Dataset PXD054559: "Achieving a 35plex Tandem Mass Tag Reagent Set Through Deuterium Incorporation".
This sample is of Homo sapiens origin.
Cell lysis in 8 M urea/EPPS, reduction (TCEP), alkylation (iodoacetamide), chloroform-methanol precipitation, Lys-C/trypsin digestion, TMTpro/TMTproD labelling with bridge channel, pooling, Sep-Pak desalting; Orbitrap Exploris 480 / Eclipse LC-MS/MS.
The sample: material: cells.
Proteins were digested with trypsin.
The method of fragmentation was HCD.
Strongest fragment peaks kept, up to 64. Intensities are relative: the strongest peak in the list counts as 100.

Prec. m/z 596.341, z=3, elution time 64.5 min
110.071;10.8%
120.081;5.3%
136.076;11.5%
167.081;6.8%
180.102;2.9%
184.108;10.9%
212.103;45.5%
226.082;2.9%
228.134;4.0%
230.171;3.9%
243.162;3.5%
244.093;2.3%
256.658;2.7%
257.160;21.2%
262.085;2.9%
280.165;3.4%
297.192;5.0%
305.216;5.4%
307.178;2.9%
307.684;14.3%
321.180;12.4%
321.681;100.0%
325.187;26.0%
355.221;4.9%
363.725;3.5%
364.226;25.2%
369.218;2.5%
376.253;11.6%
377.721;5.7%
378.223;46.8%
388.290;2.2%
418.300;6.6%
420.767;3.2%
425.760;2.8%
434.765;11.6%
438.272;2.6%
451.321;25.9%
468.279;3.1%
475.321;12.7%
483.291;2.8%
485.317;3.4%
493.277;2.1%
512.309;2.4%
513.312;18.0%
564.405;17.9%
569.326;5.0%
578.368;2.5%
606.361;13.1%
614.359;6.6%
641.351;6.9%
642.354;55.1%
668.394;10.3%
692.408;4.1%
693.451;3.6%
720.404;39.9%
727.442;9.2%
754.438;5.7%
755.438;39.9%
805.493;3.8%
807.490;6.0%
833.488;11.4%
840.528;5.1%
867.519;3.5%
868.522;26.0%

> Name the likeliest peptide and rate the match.
(tmtpro)-LGMNLM(ox)NELK(tmtpro)
Confidence in the match: 0.99

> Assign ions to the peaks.
451.321 y1; 564.405 y2; 693.451 y3; 807.490 y4; 418.300 b1; 475.321 b2; 606.361 b3; 720.404 b4; 833.488 b5; 578.368 a3; 692.408 a4; 805.493 a5; 305.216 tag ion

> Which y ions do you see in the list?
y1, y2, y3 and y4.

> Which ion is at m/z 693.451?
The peak at m/z 693.451 is assigned to y3, which represents the last 3 residues (ELK), charge 1+.

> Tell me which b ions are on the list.
b1, b2, b3, b4 and b5.